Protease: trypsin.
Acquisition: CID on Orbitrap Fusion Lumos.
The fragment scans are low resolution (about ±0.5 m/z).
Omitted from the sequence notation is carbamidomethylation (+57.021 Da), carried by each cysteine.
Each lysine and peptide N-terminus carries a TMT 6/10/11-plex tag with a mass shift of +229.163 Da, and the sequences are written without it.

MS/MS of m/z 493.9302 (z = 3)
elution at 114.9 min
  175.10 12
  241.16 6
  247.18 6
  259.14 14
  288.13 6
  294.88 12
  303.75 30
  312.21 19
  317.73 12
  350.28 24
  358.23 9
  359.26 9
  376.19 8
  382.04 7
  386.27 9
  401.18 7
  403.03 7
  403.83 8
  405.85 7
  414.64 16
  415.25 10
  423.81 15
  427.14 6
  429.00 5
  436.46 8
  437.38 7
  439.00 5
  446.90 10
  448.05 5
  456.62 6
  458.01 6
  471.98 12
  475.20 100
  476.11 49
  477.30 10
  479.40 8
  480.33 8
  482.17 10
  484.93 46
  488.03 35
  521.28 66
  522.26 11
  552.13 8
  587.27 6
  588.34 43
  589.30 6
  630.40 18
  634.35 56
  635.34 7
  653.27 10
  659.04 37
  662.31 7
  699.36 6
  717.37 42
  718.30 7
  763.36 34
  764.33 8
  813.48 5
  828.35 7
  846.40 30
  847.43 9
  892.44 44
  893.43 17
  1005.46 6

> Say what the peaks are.
  175.10 y1
  312.21 y2
  475.20 y3
  588.34 y4
  294.88 y4++
  717.37 y5
  359.26 y5++
  846.40 y6
  423.81 y6++
  358.23 b1
  521.28 b2
  634.35 b3
  317.73 b3++
  763.36 b4
  892.44 b5
  446.90 b5++
  1005.46 b6
  653.27 b8++
  699.36 y5-H2O
  350.28 y5-H2O++
  828.35 y6-H2O
  488.03 parent-H2O+++
  522.26 b2 M+1
  589.30 y4 M+1
  635.34 b3 M+1
  718.30 y5 M+1
  764.33 b4 M+1
  847.43 y6 M+1
  893.43 b5 M+1

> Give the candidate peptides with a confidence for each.
QYIEEIYHR
Estimated confidence: 0.99
Alternatives: none in contention

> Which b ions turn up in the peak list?
b1, b2, b3, b4, b5, b6 and b8.

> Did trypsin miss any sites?
None present.

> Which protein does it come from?
Squalene synthase (Fdft1, Q02769), residues 340 to 348.